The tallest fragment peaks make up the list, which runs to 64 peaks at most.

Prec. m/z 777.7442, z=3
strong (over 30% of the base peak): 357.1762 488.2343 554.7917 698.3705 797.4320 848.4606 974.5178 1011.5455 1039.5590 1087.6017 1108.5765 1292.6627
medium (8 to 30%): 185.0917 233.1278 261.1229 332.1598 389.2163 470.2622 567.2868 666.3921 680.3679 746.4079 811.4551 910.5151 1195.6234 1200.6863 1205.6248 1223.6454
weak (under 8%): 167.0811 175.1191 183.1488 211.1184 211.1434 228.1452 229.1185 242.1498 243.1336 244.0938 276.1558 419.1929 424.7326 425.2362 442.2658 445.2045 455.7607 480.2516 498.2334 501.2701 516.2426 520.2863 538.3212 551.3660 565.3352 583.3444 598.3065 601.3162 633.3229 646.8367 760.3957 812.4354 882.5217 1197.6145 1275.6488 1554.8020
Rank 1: ARPLLDMLEPSPYAPISAFSR
Probability: 99%
Competing matches: nothing close
Modifications: none
Chemical formula: C106H167N27O30S
Monoisotopic mass: 2330.2093 Da
Precursor mass error: +0.6 ppm
Backbone bonds with an ion: 14 of 20
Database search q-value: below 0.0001
Protein match: Myofilin (100120906, A0A7M7H4W4)
Species: Nasonia vitripennis
Order taken from the database: A1-R2, P3-L5, P12-Y13, A18-S20
Assignments: 167.0811 int(PS-H2O), 175.1191 y1+, 183.1488 int(PL-CO), 185.0917 int(PS), 211.1184 b2-NH3+, 211.1434 int(PL), 228.1452 b2+, 229.1185 int(LD), 233.1278 int(PY-CO), 243.1336 int(LE), 261.1229 int(PY), 332.1598 int(PYA), 389.2163 y7++, 419.1929 int(SPYA), 424.7326 y8++, 425.2362 y8++ isotope, 445.2045 int(PSPY), 455.7607 b8++, 480.2516 y4+, 516.2426 int(PSPYA), 520.2863 b9++, 551.3660 b5+, 554.7917 y10++, 567.2868 y5+, 598.3065 y11++, 646.8367 y12++, 666.3921 b6+, 680.3679 y6+, 760.3957 y7-NH3+, 797.4320 b7+, 848.4606 y8+, 882.5217 a8+, 910.5151 b8+, 1039.5590 b9+, 1108.5765 y10+, 1205.6248 b11-H2O+, 1223.6454 b11+, 1275.6488 y12-NH3+, 1292.6627 y12+, 1554.8020 b14+

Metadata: The sample derives from Nasonia vitripennis. Enzyme used for proteolysis: trypsin. For these measurements the instrument was Q Exactive HF.